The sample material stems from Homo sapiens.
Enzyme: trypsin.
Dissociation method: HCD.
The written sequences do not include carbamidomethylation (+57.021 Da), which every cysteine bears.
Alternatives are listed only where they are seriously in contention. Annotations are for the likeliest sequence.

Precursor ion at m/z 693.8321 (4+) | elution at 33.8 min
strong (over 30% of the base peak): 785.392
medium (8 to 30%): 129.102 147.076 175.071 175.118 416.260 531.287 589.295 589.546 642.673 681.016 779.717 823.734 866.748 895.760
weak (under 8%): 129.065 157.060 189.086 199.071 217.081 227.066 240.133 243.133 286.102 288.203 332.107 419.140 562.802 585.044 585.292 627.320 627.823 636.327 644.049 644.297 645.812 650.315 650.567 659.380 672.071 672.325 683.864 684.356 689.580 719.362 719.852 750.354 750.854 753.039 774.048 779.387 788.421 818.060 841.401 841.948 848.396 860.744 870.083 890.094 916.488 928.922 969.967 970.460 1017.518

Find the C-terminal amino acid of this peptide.
R, arginine.

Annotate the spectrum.
785.39 (y13++); 823.73 (y21+++); 642.67 (y16+++); 147.08 (a2); 895.76 (y23+++); 416.26 (y3); 175.07 (b2); 681.02 (y17+++); 531.29 (y4); 175.12 (y1); 286.10 (b3-H2O); 753.04 (y19+++); 659.38 (y5); 672.07 (y23++++); 332.11 (SED internal); 788.42 (y6); 157.06 (b2-H2O); 719.36 (y18+++); 689.58 (precursor-NH3++++); 928.92 (b17++); 672.33 (y23++++ isotope); 217.08 (SE internal); 189.09 (SE-CO internal); 199.07 (SE-H2O internal); 419.14 (b4); 841.95 (y14++); 650.32 (y11-NH3++); 288.20 (y2); 916.49 (y7)

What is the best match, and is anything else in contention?
SSEDPTDDSRLPRAEAEQEKDQLR
Confidence: confident